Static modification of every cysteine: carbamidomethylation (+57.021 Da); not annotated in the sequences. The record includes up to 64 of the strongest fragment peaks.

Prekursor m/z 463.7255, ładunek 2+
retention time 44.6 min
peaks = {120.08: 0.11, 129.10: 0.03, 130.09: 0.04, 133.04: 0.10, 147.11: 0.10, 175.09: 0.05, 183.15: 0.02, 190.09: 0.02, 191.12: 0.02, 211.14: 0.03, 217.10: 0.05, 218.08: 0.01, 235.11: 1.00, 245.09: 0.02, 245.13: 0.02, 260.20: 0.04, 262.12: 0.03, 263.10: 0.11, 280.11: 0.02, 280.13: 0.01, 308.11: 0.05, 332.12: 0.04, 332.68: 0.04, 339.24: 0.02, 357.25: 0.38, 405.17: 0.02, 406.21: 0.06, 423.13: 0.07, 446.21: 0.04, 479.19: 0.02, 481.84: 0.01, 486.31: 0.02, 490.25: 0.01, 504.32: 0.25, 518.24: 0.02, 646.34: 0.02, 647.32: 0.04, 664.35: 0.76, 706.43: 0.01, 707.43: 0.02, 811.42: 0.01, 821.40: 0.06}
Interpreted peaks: [(147.11, "y_1 +K"), (260.20, "y_2 +L"), (357.25, "y_3 +P"), (504.32, "y_4 +F"), (664.35, "y_5 +C"), (332.68, "y_5++"), (811.42, "y_6 +F"), (406.21, "y_6++"), (263.10, "b_2 +DF"), (423.13, "b_3 +C"), (129.10, "y_1-H2O"), (130.09, "y_1-NH3"), (339.24, "y_3-H2O"), (486.31, "y_4-H2O"), (647.32, "y_5-NH3"), (245.09, "b_2-H2O"), (235.11, "a_2"), (183.15, "internal-PL-CO"), (211.14, "internal-PL"), (245.13, "internal-FP"), (280.11, "internal-FC-CO"), (308.11, "internal-FC"), (518.24, "internal-CFPL"), (120.08, "immonium F"), (133.04, "immonium C(cam)")]
Rank 1: DFCFPLK - 0.99
Molecular formula: C44H63N9O11S; Theoretical neutral mass: 925.4368 Da; Mass error: -0.4 ppm; Explained intensity: 89%; Measured neutral mass: 925.436 Da

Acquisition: Experimental condition: run type: standard. Method used for fragmentation: HCD. The sample consists of synthetic peptides.